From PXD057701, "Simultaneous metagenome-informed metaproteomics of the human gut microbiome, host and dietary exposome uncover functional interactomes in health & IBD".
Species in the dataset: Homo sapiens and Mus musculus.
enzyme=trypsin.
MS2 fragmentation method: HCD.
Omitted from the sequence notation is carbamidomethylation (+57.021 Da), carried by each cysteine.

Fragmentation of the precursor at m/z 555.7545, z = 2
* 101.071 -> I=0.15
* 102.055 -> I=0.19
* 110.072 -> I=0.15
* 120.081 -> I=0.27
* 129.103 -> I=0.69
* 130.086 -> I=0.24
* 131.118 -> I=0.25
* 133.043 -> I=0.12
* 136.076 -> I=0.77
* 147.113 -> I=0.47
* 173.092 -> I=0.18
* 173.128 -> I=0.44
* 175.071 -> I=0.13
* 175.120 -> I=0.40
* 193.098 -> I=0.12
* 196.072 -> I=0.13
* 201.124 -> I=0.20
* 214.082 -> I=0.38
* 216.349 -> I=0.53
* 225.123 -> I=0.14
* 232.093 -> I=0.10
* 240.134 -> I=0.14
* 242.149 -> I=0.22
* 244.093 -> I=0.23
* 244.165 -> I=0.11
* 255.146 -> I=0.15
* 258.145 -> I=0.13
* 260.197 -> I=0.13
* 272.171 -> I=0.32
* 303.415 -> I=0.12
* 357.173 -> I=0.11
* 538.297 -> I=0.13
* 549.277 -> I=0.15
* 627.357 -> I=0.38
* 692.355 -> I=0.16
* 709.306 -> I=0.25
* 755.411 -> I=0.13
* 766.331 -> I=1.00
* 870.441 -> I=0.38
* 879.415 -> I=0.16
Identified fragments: 175.120 y1 +R, 272.171 y2 +P, 549.277 y4 +NY, 709.306 y5 +C, 766.331 y6 +G, 879.415 y7 +L, 232.093 b3 +GSS, 255.146 y2-NH3, 214.082 b3-H2O, 240.134 SLG-H2O internal, 258.145 SLG internal, 133.043 immonium C(cam), 136.076 immonium Y
First choice: GSSLGCNYPR - confident
Mods: only the fixed ones
Molecular formula: C45H71N15O16S
Monoisotopic mass: 1109.4924 Da
Explained intensity: 39%
Source protein: Chymotrypsin-like elastase family member 2A (Cela2a, P05208)
Location: 240-249
Protein's organism: Mus musculus
Precursor neutral mass: 1109.494 Da
Peptide ends: one end was not made by the enzyme
Residues whose order the peaks leave open: G1-S3, N7-Y8